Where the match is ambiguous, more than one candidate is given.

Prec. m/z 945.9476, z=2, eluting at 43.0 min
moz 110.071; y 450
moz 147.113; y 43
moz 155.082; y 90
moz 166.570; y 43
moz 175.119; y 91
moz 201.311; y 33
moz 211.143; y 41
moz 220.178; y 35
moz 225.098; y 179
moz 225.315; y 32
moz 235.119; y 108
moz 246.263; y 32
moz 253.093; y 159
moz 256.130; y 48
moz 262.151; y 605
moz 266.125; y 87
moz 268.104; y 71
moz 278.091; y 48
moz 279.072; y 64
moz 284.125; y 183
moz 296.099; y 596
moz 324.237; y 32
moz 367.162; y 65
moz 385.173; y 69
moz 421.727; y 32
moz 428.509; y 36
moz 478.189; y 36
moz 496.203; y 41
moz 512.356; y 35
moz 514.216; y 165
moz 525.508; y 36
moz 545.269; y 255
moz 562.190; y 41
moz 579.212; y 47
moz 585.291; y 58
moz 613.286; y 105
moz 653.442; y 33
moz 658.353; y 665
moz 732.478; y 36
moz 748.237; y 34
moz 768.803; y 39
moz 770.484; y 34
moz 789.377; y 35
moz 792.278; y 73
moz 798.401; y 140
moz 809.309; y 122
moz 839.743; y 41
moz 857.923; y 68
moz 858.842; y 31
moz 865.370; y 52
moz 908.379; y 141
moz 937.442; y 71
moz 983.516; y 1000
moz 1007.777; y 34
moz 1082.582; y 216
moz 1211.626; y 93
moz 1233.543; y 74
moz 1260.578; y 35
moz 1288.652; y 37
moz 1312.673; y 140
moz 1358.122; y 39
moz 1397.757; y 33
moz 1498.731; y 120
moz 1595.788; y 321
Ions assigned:
* 110.071 = immonium H
* 155.082 = int. PG
* 175.119 = y1+
* 211.143 = int. PL
* 235.119 = int. HP
* 262.151 = y2+
* 268.104 = a2+
* 278.091 = b2-H2O+
* 284.125 = int. PGE
* 296.099 = b2+
* 385.173 = int. PGET
* 514.216 = int. PGETE
* 545.269 = y5+
* 579.212 = b5+
* 613.286 = int. PGETEV
* 658.353 = y6+
* 798.401 = y15++
* 809.309 = b7+
* 857.923 = y16-H2O++
* 908.379 = b8+
* 983.516 = y9+
* 1082.582 = y10+
* 1211.626 = y11+
* 1233.543 = b11+
* 1312.673 = y12+
* 1498.731 = y14+
* 1595.788 = y15+
Peptide matches:
#1 [Carbamyl]-DHPGETEVPLDLPADSR (99%)
Modified residues: carbamylation on the N-terminus
Theoretical neutral mass: 1889.8755 Da
Mass error: +2.7 ppm
Intensity explained: 77%
Bond coverage: 10 of 16
Protein's organism: Homo sapiens
Order not fixed by the main ion series: D1-H2, G4-E5, P9-D11, P13-D15

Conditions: Species sampled: Homo sapiens. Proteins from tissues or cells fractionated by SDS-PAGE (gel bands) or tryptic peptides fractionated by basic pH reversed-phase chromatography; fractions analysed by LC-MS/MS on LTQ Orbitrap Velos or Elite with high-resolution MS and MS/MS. The sample: clinical group: histologically normal; time: adult; material: kidney; extract: basic reversed-phase peptide fractionation; method: basic reversed-phase fractionation, LTQ Orbitrap Velos; fraction: 12. Protease used: trypsin. Fragmentation type: HCD.